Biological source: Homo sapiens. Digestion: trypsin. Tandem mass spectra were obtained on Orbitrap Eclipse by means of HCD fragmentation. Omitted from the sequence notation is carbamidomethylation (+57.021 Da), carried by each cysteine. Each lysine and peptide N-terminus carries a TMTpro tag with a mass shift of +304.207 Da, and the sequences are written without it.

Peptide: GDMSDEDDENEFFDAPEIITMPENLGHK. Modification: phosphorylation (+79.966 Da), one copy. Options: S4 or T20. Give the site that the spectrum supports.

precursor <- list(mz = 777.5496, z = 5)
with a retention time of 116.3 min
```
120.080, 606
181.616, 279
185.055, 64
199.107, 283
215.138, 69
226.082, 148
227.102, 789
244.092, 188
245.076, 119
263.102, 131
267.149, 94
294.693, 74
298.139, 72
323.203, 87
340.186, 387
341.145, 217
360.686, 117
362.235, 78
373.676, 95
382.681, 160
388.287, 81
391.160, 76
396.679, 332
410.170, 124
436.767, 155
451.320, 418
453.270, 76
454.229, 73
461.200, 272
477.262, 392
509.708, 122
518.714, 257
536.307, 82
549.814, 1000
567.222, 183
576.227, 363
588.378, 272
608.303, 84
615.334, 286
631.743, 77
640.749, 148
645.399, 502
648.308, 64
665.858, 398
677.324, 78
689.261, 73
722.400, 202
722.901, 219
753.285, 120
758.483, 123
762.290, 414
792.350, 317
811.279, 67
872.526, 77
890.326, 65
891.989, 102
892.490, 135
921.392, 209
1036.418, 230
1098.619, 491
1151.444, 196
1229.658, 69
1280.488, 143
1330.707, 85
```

Ion(s) y9^2+ at 665.858, y10^2+ at 722.400 and y13^2+ at 891.989: match for S4, no match for T20. Localized to S4: GDMS[Phospho]DEDDENEFFDAPEIITMPENLGHK.

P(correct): 99%
Identified fragments:
mz,ion
451.320,y1 +K
588.378,y2 +H
294.693,y2^2+
645.399,y3 +G
323.203,y3^2+
758.483,y4 +L
872.526,y5 +N
436.767,y5^2+
1098.619,y7 +PE
549.814,y7^2+
1229.658,y8 +M
615.334,y8^2+
1330.707,y9 +T
665.858,y9^2+
722.400,y10^2+ +I
891.989,y13^2+ +PEI
362.235,b1 +G
477.262,b2 +D
608.303,b3 +M
890.326,b5 +S[Phospho]D
677.324,b4-98
792.350,b5-98
921.392,b6-98
1036.418,b7-98
1151.444,b8-98
1280.488,b9-98
199.107,internal-PE-28
215.138,internal-IT
226.082,internal-EN-18
227.102,internal-PE
244.092,internal-EN
245.076,internal-DE
263.102,internal-FD
298.139,internal-APE
340.186,internal-PEI
341.145,internal-PEN
391.160,internal-NEF
410.170,internal-FFD
453.270,internal-PEII
454.229,internal-PENL
648.308,internal-PENLGH
120.080,F immonium
722.901,y10^2+ isotope
892.490,y13^2+ isotope